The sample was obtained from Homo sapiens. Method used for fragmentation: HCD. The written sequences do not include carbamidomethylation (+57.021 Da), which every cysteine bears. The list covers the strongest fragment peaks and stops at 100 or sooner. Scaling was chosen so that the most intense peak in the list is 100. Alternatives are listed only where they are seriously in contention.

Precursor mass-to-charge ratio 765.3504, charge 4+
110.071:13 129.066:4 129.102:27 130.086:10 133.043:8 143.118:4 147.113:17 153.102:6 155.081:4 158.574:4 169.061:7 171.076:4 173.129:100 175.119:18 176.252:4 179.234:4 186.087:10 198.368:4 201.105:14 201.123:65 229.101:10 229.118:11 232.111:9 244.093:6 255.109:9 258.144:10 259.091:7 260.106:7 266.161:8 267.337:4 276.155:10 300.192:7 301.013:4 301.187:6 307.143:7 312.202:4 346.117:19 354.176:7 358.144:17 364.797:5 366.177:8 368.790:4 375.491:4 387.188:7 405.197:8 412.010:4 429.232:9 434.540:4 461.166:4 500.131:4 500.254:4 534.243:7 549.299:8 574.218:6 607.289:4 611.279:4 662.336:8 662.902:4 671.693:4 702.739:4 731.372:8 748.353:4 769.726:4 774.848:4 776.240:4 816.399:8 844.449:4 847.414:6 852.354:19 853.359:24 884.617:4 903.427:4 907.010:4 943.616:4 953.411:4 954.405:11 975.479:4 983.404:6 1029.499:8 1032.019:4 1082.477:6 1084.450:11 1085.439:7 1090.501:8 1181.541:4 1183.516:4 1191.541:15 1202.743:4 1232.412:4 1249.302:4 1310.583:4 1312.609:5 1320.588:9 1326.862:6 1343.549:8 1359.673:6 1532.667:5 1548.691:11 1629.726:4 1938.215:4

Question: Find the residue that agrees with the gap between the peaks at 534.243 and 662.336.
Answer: Gap 128.093: lysine (K), residue mass 128.095.

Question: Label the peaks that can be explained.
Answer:
* 147.113 = y1+
* 276.155 = y2+
* 405.197 = y3+
* 534.243 = y4+
* 662.336 = y5+
* 847.414 = y7+
* 975.479 = y8+
* 1090.501 = y9+
* 1191.541 = y10+
* 1320.588 = y11+
* 1548.691 = y13+
* 774.848 = y13++
* 953.411 = y24+++
* 201.123 = b2+
* 300.192 = b3+
* 429.232 = b4+
* 129.102 = y1-H2O+
* 130.086 = y1-NH3+
* 258.144 = y2-H2O+
* 387.188 = y3-H2O+
* 173.129 = a2+
* 358.144 = int(EPM)
* 366.177 = int(EVH)
* 574.218 = int(PMETD)
* 110.071 = H immonium

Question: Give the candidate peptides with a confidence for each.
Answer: SLVEVHKSEENEEPMETDQNAKEEEK [99%]

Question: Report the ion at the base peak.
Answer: mz=173.129; ion=a2+; description=the first 2 residues (SL), charge 1+, minus CO

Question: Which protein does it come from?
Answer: Heat shock 70 kDa protein 4 (HSPA4, P34932), residues 496 to 521.

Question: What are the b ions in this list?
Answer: b2, b3 and b4.